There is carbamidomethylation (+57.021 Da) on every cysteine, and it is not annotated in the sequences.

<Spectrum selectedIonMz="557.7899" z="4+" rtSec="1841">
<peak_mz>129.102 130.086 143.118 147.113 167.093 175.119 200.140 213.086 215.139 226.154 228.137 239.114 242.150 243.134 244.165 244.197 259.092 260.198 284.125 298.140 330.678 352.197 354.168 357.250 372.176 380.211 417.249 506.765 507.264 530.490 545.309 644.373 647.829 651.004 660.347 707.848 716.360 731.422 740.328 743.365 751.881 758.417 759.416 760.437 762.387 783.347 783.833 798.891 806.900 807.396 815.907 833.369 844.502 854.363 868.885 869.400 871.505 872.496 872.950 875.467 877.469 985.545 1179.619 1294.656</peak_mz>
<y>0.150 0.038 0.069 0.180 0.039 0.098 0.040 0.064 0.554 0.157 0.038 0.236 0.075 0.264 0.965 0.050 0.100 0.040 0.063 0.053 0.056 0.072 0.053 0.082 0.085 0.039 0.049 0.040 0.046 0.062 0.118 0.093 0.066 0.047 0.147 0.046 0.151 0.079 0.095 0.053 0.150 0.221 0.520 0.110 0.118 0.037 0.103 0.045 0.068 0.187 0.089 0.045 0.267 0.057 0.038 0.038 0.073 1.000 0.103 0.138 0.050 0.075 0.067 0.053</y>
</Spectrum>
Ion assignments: a2 (215.14) | b2 (243.13) | y6 (758.42) | y14-NH3++ (807.40) | y12++ (716.36) | y13++ (751.88) | y4 (545.31) | y1 (175.12) | y5 (644.37) | y14++ (815.91) | b3 (372.18) | y8 (985.55) | y7 (871.51) | y14-H2O++ (806.90) | y10 (1179.62) | y11++ (647.83) | b3-H2O (354.17) | y13-NH3++ (743.37) | y11 (1294.66) | y3 (417.25) | y12-NH3++ (707.85)
Potential peptides: {"LEEIIQAHDGHNLNVQLER": "very high, 99%"}
Calculated mass: 2227.1345 Da
Precursor mass error: -1.8 ppm
Intensity explained: 31%
Bond coverage: 14 of 18
Taxon: Escherichia coli
Observed mass: 2227.130 Da
Order not shown by the fragments: L1-E2, G10-H11, L17-E18

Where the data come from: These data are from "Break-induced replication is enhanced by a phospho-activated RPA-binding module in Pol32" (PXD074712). Species in the dataset: Escherichia coli and Saccharomyces cerevisiae. Trx-Pol32 RBM kinase reactions were reduced with TCEP, alkylated with iodoacetamide, desalted, digested with trypsin, cleaned up on C18, with optional TiO2 phosphopeptide enrichment. nanoLC on PepMap Neo C18, Orbitrap Exploris 480 with FAIMS, DDA HCD. Proteins were proteolysed with trypsin. Fragmentation was carried out by HCD, with Orbitrap Exploris 480 as the instrument.